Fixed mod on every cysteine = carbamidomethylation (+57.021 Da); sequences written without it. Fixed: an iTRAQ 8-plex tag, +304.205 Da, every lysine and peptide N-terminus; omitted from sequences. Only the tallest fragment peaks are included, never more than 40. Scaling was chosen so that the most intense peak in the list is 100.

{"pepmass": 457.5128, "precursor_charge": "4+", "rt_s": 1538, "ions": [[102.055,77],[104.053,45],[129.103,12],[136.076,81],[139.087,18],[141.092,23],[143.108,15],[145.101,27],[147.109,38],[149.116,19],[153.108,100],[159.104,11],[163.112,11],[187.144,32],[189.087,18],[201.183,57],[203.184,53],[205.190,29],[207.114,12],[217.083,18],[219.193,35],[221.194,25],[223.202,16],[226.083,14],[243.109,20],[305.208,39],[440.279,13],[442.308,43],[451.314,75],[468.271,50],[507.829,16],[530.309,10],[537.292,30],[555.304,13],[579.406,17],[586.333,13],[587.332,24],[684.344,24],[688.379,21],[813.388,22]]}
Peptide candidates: {"YSEEMKK": "almost certain, 99%"}
Theoretical neutral mass: 1826.0376 Da
Intensity explained: 43%
Bonds covered: 6 of 6
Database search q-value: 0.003
Residues the ladder does not order: none
Fragment assignments: 102.055 immonium E; 104.053 immonium M; 136.076 immonium Y; 305.208 cleaved tag; 440.279 a(1)+; 442.308 y(2)++; 451.314 y(1)+; 468.271 b(1)+; 507.829 y(3)++; 537.292 b(2)-H2O+; 555.304 b(2)+; 684.344 b(3)+; 813.388 b(4)+

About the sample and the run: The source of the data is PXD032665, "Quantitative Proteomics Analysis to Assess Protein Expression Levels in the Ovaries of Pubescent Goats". organism=Capra hircus. Proteolysis: trypsin. Spectra were acquired on Q Exactive HF.